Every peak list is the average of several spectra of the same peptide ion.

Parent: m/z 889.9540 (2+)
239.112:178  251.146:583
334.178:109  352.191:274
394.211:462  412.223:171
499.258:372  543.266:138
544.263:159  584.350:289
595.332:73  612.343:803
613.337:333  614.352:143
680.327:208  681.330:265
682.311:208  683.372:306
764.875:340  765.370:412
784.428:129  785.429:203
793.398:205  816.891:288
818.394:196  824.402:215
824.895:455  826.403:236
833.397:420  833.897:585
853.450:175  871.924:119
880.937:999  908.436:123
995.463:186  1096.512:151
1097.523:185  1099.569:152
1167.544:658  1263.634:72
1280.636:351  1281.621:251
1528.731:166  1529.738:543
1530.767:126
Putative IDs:
1) IHTFIATSDIHMQHK (confidence 99%)
PTMs: none
Elemental formula: C79H123N23O22S
Matched intensity: 83%
Stretches of unproven order: Q13-H14
Fragment ions: [(239.112, "internal HT"), (251.146, "b2"), (334.178, "b3-H2O"), (352.191, "b3"), (394.211, "y3-H2O"), (412.223, "y3"), (499.258, "b4"), (543.266, "y4"), (584.350, "a5"), (612.343, "b5"), (613.337, "b5 M+1"), (680.327, "y5"), (683.372, "b6"), (764.875, "y13^2+"), (765.370, "y13^2+ M+1"), (784.428, "b7"), (793.398, "y6"), (816.891, "b14^2+"), (824.402, "y14-H2O^2+"), (824.895, "y14-NH3^2+"), (833.397, "y14^2+"), (833.897, "y14^2+ M+1"), (853.450, "b8-H2O"), (880.937, "precursor-H2O^2+"), (908.436, "y7"), (995.463, "y8"), (1096.512, "y9"), (1097.523, "y9 M+1"), (1099.569, "b10"), (1167.544, "y10"), (1263.634, "y11-NH3"), (1280.636, "y11"), (1281.621, "y11 M+1"), (1528.731, "y13")]

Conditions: Sampled organism(s): Zea mays. Frag. method: CID.